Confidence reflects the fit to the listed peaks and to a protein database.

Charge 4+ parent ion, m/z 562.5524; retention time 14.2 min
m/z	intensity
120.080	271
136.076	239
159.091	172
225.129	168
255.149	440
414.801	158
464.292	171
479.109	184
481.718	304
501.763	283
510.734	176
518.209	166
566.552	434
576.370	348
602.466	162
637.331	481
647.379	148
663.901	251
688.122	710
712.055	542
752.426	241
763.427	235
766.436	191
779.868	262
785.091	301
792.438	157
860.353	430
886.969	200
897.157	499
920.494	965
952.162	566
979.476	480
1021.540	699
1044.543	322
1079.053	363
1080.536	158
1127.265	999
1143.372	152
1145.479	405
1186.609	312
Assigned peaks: 637.33 is y5 | 779.87 is y12++ | 576.37 is b3 +[TMTpro]-ASI | 255.15 is y2-NH3 | 136.08 is Y immonium | 159.09 is W immonium
Peptide call: [TMTpro]-ASILWLIGEYC[Carbamidomethyl]EHVPR (0.60) / another sequence or form (0.40)
Measured neutral mass: 2246.180 Da

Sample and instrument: The sample material stems from Homo sapiens. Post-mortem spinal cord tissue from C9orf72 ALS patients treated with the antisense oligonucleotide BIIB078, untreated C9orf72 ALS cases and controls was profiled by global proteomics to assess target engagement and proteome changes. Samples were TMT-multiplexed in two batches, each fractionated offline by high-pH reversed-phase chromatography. Experimental condition: run type: fraction series; material: spinal cord tissue; extract: high-pH reversed-phase peptide fraction; fraction: 24. The proteins had been digested by trypsin. Acquisition: HCD on Orbitrap Astral.